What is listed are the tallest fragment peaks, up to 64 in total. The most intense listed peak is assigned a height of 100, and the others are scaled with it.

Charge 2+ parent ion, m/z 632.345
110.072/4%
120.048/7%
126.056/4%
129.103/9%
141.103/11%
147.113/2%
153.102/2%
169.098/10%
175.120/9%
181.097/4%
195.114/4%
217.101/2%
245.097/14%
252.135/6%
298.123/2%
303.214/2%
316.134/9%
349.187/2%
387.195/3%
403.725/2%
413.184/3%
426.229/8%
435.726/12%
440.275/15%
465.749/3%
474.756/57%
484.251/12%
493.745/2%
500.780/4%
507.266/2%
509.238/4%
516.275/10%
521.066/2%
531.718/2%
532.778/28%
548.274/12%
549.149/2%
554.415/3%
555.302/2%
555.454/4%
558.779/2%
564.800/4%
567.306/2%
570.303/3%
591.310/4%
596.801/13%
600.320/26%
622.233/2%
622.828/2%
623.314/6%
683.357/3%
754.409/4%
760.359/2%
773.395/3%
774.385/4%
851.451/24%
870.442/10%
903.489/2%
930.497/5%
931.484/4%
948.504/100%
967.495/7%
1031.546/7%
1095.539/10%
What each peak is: 147.113 y1 +K, 773.395 y7, 387.195 y7²⁺, 870.442 y8 +P, 435.726 y8²⁺, 967.495 y9 +P, 484.251 y9²⁺, 532.778 y10²⁺ +P, 129.103 y1-H2O, 403.725 y8-CH4SO²⁺, 500.780 y10-CH4SO²⁺
Shortlist: {"KAPPPPPTSM[Oxidation]PK": "90%"}
PTMs: oxidation on M10
Molecular formula: C57H94N14O16S
Matched intensity: 17%
Bond coverage: 5 of 11
Protein match: Protein transport protein Sec16A (SEC16A, O15027)
Protein positions: 2151-2162
Order taken from the database: K1-A2, P6-P11

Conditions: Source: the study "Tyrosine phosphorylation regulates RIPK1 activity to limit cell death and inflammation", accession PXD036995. Source species: Homo sapiens. The study asks how tyrosine phosphorylation of RIPK1 regulates TNF-induced cell death and inflammation. For the proteomics part, Flag-tagged human RIPK1 was overexpressed in HEK293T cells and immunoprecipitated to identify associated proteins, including candidate kinases, by LC-MS/MS of excised gel bands. Experimental condition: strain: HEK293T; material: cells; genotype: overexpression of Flag-tagged human RIPK1; treatment: anti-Flag pull-down of Flag-RIPK1; extract: anti-Flag immunoprecipitate, in-gel tryptic digest. Protein cleavage by trypsin. Spectra from Orbitrap Fusion, fragmentation method HCD.